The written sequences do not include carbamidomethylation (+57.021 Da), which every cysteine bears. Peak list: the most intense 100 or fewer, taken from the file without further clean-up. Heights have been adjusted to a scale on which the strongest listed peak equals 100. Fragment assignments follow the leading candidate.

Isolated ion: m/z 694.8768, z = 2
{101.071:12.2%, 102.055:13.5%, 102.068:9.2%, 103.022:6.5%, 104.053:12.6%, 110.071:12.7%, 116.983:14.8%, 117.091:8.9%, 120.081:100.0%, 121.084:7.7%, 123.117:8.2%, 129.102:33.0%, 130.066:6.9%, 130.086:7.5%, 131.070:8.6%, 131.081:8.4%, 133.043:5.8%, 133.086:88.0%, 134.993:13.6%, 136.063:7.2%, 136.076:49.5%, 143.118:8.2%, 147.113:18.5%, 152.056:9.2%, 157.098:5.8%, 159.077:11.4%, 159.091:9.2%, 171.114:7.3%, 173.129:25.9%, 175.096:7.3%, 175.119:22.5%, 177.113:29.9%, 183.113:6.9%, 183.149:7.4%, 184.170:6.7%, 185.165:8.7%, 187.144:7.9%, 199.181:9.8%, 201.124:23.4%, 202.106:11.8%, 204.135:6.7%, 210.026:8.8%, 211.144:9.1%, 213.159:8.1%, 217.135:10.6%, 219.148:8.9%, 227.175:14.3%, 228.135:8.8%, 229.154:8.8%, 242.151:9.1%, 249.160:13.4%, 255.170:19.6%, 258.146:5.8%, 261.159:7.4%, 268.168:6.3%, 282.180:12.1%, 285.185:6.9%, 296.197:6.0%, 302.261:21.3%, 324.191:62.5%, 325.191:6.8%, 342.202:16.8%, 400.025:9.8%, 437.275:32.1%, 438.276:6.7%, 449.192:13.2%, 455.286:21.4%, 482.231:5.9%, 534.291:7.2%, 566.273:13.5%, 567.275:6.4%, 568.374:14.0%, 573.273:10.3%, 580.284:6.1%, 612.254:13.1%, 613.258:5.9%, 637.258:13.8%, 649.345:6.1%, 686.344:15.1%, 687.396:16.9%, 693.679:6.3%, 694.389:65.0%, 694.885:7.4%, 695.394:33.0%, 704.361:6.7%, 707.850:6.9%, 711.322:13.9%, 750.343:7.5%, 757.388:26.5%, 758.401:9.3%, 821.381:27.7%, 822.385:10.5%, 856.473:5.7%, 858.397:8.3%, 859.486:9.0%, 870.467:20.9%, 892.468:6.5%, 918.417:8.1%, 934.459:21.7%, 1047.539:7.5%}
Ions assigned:
* 175.119 = y1 +R
* 637.258 = y5
* 750.343 = y6 +I
* 821.381 = y7 +A
* 934.459 = y8 +I
* 1047.539 = y9 +L
* 255.170 = b2 +[Formyl]-LI
* 342.202 = b3 +S
* 455.286 = b4 +L
* 568.374 = b5 +I
* 686.344 = y6-CH4SO
* 870.467 = y8-CH4SO
* 324.191 = b3-H2O
* 437.275 = b4-H2O
* 227.175 = a2
* 102.055 = immonium E
* 104.053 = immonium M
* 438.276 = b4-H2O M+1
* 822.385 = y7 M+1
Best candidate: [Formyl]-LISLIAIEEGM[Oxidation]R [high]
Modifications: formylation on the N-terminus and oxidation on M11 | Monoisotopic mass: 1387.7381 Da | Explained intensity: 24% | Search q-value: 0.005 | Protein match: Elongation factor Tu, chloroplastic (tufA, D1J725) | Residues: 378-389 | Taxon: Ectocarpus siliculosus | Precursor neutral mass: 1387.739 Da | Order not shown by the fragments: L1-I2, E8-M11

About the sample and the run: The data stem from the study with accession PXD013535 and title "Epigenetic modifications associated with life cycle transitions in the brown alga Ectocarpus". The sample is from Ectocarpus siliculosus. Protease for the digest: trypsin. Instrument: Q Exactive HF-X (fragmentation by HCD).